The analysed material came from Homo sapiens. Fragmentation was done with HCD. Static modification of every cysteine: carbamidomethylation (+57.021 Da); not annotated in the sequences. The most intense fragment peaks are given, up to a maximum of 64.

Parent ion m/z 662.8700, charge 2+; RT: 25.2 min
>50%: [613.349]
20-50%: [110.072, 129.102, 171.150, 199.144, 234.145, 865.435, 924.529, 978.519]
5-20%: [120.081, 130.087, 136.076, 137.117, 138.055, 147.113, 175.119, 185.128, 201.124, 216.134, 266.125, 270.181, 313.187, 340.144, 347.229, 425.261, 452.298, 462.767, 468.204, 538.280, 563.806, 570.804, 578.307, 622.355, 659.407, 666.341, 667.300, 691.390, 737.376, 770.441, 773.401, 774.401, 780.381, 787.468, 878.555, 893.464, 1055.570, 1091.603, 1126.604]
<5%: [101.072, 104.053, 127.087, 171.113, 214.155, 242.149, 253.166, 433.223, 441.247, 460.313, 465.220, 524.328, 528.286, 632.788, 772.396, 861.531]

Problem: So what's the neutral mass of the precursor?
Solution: 1323.725 Da, calculated as (m/z − 1.00728) × 2.

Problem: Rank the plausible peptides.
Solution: VVAMHQAQLISK
How sure: 0.90

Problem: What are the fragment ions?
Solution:
* 101.072 = imm(Q)
* 104.053 = imm(M)
* 110.072 = imm(H)
* 129.102 = y1-H2O+
* 130.087 = y1-NH3+
* 147.113 = y1+
* 171.113 = internal-VA
* 171.150 = a2+
* 199.144 = b2+
* 201.124 = internal-IS
* 214.155 = internal-QL-CO
* 216.134 = y2-H2O+
* 234.145 = y2+
* 242.149 = internal-QL
* 266.125 = internal-HQ
* 270.181 = b3+
* 313.187 = internal-AQL
* 340.144 = internal-AMH
* 347.229 = y3+
* 433.223 = b8++
* 441.247 = internal-QAQL
* 460.313 = y4+
* 462.767 = y8++
* 465.220 = internal-HQAQ
* 468.204 = internal-AMHQ
* 528.286 = y9++
* 538.280 = b5+
* 563.806 = y10++
* 659.407 = y6+
* 666.341 = b6+
* 737.376 = b7+
* 770.441 = y7-NH3+
* 787.468 = y7+
* 865.435 = b8+
* 924.529 = y8+
* 978.519 = b9+
* 1055.570 = y9+
* 1091.603 = b10+
* 1126.604 = y10+

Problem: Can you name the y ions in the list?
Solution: y1, y2, y3, y4, y6, y7, y8, y9 and y10.